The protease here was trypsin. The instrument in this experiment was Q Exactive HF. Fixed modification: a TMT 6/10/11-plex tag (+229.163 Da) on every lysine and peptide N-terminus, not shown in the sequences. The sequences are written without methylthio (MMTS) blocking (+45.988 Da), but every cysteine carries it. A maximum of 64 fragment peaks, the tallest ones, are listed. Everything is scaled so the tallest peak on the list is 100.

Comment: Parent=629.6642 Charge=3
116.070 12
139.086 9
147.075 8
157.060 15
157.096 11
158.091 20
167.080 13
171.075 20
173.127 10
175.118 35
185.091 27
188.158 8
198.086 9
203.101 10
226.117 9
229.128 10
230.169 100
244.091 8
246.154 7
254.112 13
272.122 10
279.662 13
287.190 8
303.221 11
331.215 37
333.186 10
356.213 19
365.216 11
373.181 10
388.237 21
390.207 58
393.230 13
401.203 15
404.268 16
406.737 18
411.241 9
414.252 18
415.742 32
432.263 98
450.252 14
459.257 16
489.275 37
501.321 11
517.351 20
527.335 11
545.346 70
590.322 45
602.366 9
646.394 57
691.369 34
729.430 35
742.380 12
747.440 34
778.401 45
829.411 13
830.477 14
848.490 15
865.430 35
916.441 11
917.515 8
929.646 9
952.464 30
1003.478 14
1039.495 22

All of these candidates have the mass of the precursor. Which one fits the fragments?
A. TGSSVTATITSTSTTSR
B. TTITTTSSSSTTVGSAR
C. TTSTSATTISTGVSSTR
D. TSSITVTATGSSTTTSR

B (TTITTTSSSSTTVGSAR). Ion types: b and y; matched: 3 for A, 17 for B, 4 for C and 2 for D.

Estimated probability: 99%
Ion assignments: 157.096 is int(VG), 158.091 is y1-NH3, 175.118 is y1, 185.091 is int(TT-H2O), 203.101 is int(TT), 229.128 is y2-NH3, 230.169 is whole tag, 246.154 is y2, 303.221 is a1, 331.215 is b1, 333.186 is y3, 373.181 is y4-NH3, 390.207 is y4, 404.268 is a2, 414.252 is b2-H2O, 432.263 is b2, 489.275 is y5, 517.351 is a3, 527.335 is b3-H2O, 545.346 is b3, 590.322 is y6, 646.394 is b4, 691.369 is y7, 729.430 is b5-H2O, 747.440 is b5, 778.401 is y8, 830.477 is b6-H2O, 848.490 is b6, 865.430 is y9, 917.515 is b7-H2O, 952.464 is y10, 1039.495 is y11